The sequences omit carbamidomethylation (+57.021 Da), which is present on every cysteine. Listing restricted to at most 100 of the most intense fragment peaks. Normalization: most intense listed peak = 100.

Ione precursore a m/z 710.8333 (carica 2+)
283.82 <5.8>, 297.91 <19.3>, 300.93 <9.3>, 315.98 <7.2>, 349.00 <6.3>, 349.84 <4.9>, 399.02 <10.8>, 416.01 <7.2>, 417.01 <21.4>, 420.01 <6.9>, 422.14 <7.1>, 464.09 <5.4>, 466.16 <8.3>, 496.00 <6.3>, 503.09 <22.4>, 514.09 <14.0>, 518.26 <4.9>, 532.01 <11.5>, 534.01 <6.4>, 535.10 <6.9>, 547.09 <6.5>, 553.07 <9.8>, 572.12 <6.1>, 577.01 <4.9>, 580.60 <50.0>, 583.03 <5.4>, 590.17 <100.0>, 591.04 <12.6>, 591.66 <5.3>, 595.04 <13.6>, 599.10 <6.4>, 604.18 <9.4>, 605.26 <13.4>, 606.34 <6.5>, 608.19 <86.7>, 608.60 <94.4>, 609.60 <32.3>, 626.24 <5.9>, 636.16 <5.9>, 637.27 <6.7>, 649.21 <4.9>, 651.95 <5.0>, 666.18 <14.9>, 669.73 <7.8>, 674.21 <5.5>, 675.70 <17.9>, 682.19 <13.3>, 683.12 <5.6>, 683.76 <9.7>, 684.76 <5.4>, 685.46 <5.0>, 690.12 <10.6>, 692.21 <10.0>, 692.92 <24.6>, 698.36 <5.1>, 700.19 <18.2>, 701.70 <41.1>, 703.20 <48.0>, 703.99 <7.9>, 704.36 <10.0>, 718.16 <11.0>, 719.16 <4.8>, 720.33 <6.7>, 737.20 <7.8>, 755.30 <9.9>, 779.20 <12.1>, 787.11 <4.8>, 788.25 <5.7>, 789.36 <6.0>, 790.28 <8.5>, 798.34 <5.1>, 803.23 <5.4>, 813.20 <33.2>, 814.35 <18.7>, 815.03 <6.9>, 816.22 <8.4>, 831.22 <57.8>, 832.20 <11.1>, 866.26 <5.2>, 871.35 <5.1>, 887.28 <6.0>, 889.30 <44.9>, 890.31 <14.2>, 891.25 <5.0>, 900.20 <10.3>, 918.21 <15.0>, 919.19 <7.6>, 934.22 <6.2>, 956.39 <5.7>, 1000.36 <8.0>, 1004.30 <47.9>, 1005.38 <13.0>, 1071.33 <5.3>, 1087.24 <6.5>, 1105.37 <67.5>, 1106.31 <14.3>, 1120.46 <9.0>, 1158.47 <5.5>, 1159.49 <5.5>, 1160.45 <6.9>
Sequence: DSITDWLSSDGPK (0.99)
Calculated monoisotopic mass: 1419.6518 Da; Matched intensity: 50%; Backbone bonds with an ion: 8 of 12; Neutral mass: 1419.652 Da
Marked peaks: b3-H2O+ = 297.91, y3+ = 300.93, b3+ = 315.98, b4-H2O+ or y4-NH3+ = 399.02, y4+ = 416.01, b4+ = 417.01, y5+ = 503.09, b5-H2O+ = 514.09, b5+ = 532.01, y10++ = 553.07, y6-H2O+ = 572.12, y6+ = 590.17, y6+ isotope = 591.04, a6+ = 690.12, b6-H2O+ = 700.19, parent-H2O++ = 701.70, y7+ = 703.20, b6+ = 718.16, b6+ isotope = 719.16, a7+ = 803.23, b7-H2O+ = 813.20, b7-H2O+ isotope = 814.35, b7+ = 831.22, b7+ isotope = 832.20, y8-H2O+ = 871.35, y8+ = 889.30, y8+ isotope = 890.31, b8-H2O+ = 900.20, b8+ = 918.21, b8+ isotope = 919.19, y9+ = 1004.30, y10+ = 1105.37, y10+ isotope = 1106.31, b10+ = 1120.46

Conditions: The sample derives from Rhizobium cf. leguminosarum. Sample details: material: whole cell lysate; treatment: sulfoquinovose. The protease used was trypsin. Instrument: LTQ Orbitrap Elite (fragmentation by CID). Fragment m/z values are accurate only to about 0.5.